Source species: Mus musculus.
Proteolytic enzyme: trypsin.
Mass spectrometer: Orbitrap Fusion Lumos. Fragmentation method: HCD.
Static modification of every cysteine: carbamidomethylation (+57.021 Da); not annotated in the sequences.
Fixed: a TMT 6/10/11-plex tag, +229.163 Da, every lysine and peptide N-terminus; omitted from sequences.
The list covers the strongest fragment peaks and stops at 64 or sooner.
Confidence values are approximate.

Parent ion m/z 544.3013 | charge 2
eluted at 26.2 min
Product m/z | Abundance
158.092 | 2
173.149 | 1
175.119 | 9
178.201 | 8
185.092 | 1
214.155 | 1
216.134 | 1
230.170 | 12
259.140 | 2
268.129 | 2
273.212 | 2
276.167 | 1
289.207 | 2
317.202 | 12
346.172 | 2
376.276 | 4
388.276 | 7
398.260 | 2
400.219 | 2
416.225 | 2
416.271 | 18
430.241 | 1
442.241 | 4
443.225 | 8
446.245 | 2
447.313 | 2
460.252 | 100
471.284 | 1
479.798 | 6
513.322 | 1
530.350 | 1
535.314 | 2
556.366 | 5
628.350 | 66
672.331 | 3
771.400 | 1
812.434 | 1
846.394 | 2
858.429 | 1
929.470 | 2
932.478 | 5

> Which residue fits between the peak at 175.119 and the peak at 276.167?
gap=101.048; residue=threonine (T); residue mass=101.048

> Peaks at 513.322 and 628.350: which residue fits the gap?
Delta = 115.028; match: aspartate (D) (residue mass 115.027).

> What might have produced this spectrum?
- SVPDPSTR (almost certain, 99%)

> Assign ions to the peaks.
[(175.119, "y1 +R"), (276.167, "y2 +T"), (460.252, "y4 +PS"), (672.331, "y6 +PD"), (771.400, "y7 +V"), (317.202, "b1 +S"), (416.271, "b2 +V"), (513.322, "b3 +P"), (628.350, "b4 +D"), (812.434, "b6 +PS"), (158.092, "y1-NH3"), (259.140, "y2-NH3"), (346.172, "y3-NH3"), (442.241, "y4-H2O"), (443.225, "y4-NH3"), (398.260, "b2-H2O"), (289.207, "a1"), (388.276, "a2"), (185.092, "internal PS"), (230.170, "intact tag")]

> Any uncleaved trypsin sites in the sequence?
None were missed.

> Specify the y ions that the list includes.
y1, y2, y4, y6 and y7.

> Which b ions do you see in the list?
b1, b2, b3, b4 and b6.

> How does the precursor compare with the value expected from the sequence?
The theoretical value, m/z 544.3009, yields a relative error of +0.8 ppm.